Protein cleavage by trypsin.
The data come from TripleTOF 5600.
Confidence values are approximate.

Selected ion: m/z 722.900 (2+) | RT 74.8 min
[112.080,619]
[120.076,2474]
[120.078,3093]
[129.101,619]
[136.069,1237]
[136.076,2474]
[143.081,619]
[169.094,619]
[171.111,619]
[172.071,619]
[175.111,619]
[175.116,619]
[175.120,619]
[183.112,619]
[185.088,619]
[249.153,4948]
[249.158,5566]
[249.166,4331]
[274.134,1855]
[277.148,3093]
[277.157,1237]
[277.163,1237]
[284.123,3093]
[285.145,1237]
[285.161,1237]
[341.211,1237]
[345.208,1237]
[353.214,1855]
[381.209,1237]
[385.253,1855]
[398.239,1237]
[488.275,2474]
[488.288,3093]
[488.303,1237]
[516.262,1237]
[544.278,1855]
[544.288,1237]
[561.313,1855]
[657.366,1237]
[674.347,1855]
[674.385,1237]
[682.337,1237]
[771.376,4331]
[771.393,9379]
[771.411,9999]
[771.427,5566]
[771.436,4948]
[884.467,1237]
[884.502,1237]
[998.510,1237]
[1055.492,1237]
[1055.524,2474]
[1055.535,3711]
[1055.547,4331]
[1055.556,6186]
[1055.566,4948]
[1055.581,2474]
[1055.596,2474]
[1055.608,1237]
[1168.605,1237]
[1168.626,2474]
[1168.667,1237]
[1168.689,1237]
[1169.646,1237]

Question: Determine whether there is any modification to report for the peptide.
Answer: No, none.

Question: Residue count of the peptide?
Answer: Residue count: 13.

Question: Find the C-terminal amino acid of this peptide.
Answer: Arginine, R.

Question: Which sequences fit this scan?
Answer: IYIGNLPADIAER (confidence 99%)

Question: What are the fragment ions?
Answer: y7 771.39 | a2 249.16 | b7 771.44 | y10 1055.55 | internal PAD 284.12 | y4 488.29 | immonium Y 136.08 | y11 1168.63 | b5-NH3 544.28 | b5 561.31 | y6 674.35 | b2 277.16 | internal IGNL 398.24 | b6-NH3 657.37 | b6 674.39 | y8 884.47 | y9 998.51 | y1 175.12

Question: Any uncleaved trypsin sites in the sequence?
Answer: No missed sites.

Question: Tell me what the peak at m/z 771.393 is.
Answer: m/z 771.393: y7, the last 7 residues (PADIAER), charge 1+.